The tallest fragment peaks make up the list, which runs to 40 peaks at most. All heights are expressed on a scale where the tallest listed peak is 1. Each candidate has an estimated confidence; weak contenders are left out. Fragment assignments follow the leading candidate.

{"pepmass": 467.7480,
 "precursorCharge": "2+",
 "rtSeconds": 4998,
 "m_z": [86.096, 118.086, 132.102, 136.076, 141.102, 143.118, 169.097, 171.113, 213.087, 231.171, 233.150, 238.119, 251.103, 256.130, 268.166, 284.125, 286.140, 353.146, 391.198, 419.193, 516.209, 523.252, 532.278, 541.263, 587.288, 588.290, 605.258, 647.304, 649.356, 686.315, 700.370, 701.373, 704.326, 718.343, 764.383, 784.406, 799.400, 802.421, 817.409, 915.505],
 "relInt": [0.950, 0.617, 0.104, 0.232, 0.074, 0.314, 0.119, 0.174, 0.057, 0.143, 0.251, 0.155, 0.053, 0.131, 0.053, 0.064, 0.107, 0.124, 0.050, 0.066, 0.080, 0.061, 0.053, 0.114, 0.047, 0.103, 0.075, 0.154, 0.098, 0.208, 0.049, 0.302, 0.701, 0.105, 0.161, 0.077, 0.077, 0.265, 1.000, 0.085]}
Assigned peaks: 118.09 (y1 +V) | 231.17 (y2 +L) | 649.36 (y6) | 764.38 (y7 +D) | 171.11 (b2 +AV) | 286.14 (b3 +D) | 541.26 (b6 +PAS) | 704.33 (b7 +Y) | 817.41 (b8 +L) | 523.25 (b6-H2O) | 686.32 (b7-H2O) | 799.40 (b8-H2O) | 143.12 (a2) | 141.10 (int PA-CO) | 169.10 (int PA) | 213.09 (int DP) | 238.12 (int PAS-H2O) | 251.10 (int SY) | 256.13 (int PAS) | 284.13 (int DPA) | 419.19 (int PASY) | 532.28 (int PASYL) | 86.10 (imm. L/I) | 136.08 (imm. Y)
Likeliest peptide: AVDPASYLV (prob. 99%)
Modified residues: none
Elemental formula: C43H67N9O14
Error: +0.7 ppm
Bonds covered: 5 of 8
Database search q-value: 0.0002
Protein: Tripartite motif-containing protein 46 (TRIM46, Q7Z4K8)
Precursor neutral mass: 933.481 Da

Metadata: The sample was obtained from Homo sapiens. Experimental condition: run type: fraction series; strain: SK-N-MC expressing HLA-A*02:01; material: cells; health: Ewing sarcoma; treatment: untreated; extract: HLA class I peptides (bb7.2 immunoprecipitation); fraction: 4. The experiment did not involve protease digestion of the sample. The spectra were recorded on Orbitrap Fusion.